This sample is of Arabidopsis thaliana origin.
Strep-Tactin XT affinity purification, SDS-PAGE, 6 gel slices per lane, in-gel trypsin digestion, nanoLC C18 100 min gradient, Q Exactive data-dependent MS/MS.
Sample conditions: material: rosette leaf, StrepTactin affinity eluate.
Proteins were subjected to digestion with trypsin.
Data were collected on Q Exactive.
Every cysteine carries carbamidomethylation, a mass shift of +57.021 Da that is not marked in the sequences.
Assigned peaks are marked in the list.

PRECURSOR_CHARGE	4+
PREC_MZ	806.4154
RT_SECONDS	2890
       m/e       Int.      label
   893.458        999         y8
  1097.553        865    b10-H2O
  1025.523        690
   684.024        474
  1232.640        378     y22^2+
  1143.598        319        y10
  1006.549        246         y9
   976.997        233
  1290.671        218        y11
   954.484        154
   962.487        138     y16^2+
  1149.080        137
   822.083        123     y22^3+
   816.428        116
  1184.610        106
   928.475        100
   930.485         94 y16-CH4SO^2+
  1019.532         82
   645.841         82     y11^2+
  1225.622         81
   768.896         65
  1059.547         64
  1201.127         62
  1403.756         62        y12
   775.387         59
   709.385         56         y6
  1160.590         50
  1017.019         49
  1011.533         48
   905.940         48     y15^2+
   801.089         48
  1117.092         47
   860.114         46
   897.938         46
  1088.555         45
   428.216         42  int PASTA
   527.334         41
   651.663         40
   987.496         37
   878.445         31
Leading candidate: VMQTWLPASTALLEM[+15.9949]MIFHLPSPHTAQR [0.45]; alternatively VMQTWLPASTALLEMM[+15.9949]IFHLPSPHTAQR [0.35]; alternatively VM[+15.9949]QTWLPASTALLEMMIFHLPSPHTAQR [0.10]
The fragments leave the site open.
Taxon: Arabidopsis thaliana